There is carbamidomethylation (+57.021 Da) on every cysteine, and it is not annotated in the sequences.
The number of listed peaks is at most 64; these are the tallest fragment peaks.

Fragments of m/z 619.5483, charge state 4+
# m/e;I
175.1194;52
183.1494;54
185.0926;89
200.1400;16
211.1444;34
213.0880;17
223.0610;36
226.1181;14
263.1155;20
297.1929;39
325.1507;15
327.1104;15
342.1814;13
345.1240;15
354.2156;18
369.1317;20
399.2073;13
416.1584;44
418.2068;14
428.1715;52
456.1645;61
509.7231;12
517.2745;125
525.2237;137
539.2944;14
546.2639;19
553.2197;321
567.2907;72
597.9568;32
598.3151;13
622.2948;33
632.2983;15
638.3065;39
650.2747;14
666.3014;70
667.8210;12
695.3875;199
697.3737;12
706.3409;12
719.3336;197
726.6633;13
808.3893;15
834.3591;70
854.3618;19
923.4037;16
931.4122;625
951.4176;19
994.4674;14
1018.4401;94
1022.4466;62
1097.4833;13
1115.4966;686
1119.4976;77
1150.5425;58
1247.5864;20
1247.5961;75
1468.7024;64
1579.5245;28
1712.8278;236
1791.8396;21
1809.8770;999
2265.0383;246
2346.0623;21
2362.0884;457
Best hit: LPSCAHPPFGPAKPSPDSDVNER
Chance of being right: 99%
Formula: C107H163N31O35S; Monoisotopic mass: 2474.1649 Da; Error: -0.3 ppm; Explained intensity: 83%; Backbone bonds with an ion: 18 of 22; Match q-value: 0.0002; Stretches of unproven order: C4-H6, P11-A12, N21-E22
Fragment annotation:
m/z 175.1194: y(1)
m/z 183.1494: a(2)
m/z 185.0926: internal-PS
m/z 200.1400: internal-AK
m/z 211.1444: b(2)
m/z 213.0880: internal-PD
m/z 226.1181: internal-GPA
m/z 297.1929: internal-PAK
m/z 327.1104: internal-PSC-H2O
m/z 342.1814: internal-PPF
m/z 345.1240: internal-PSC
m/z 354.2156: internal-GPAK
m/z 369.1317: internal-CAH
m/z 416.1584: internal-PSCA
m/z 418.2068: y(3)
m/z 456.1645: internal-SCAH
m/z 509.7231: y(9)++
m/z 517.2745: y(4)
m/z 553.2197: internal-PSCAH
m/z 567.2907: internal-PPFGPA
m/z 622.2948: y(11)++
m/z 632.2983: y(5)
m/z 638.3065: a(6)
m/z 650.2747: internal-PSCAHP
m/z 666.3014: b(6)
m/z 706.3409: y(13)++
m/z 719.3336: y(6)
m/z 726.6633: y(20)+++
m/z 808.3893: y(15)++
m/z 834.3591: y(7)
m/z 931.4122: y(8)
m/z 1018.4401: y(9)
m/z 1097.4833: y(10)-H2O
m/z 1115.4966: y(10)
m/z 1468.7024: y(14)
m/z 1712.8278: y(16)
m/z 1809.8770: y(17)
m/z 2265.0383: y(21)
m/z 2362.0884: y(22)

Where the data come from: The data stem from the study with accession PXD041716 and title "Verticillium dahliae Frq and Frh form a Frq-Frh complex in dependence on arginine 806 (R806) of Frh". Sample: Verticillium dahliae JR2. Experimental condition: strain: JR2; material: mycelium; medium: simulated xylem medium; time: 2 days; extract: GFP pull-down eluate. Digestion protease: trypsin. The instrument in this experiment was Q Exactive HF. The software merged each recognised isotope cluster into one peak at charge 1.